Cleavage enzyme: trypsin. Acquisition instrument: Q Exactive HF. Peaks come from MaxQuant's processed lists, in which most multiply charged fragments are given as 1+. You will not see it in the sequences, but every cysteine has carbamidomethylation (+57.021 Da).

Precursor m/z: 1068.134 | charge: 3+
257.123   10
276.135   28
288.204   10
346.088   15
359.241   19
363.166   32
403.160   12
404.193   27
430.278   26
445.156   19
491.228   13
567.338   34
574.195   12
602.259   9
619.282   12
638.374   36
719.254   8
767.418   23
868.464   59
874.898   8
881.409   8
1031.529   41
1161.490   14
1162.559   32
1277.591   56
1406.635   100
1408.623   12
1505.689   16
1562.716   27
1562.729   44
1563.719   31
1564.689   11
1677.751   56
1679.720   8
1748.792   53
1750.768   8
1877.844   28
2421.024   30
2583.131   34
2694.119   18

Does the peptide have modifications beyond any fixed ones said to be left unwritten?
No, there is none to report.

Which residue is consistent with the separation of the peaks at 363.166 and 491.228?
Observed 128.062, residue mass 128.059, matched to glutamine (Q).

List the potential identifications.
1. SQFQQYVDDDVEADGVEDMYTEAHAAIR (very strong)

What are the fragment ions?
int(QQ) = 257.123, int(QF) = 276.135, y2 = 288.204, int(DDD) = 346.088, y3 = 359.241, b3 = 363.166, int(QFQ) = 404.193, y4 = 430.278, int(VDDD) = 445.156, b4 = 491.228, y5 = 567.338, b5-NH3 = 602.259, b5 = 619.282, y6 = 638.374, y7 = 767.418, y8 = 868.464, y16²⁺ = 874.898, b7 = 881.409, y9 = 1031.529, y21²⁺ = 1161.490, y10 = 1162.559, y11 = 1277.591, y12 = 1406.635, y13 = 1505.689, y14 = 1562.729, y15 = 1677.751, y16 = 1748.792, y17 = 1877.844, y22 = 2421.024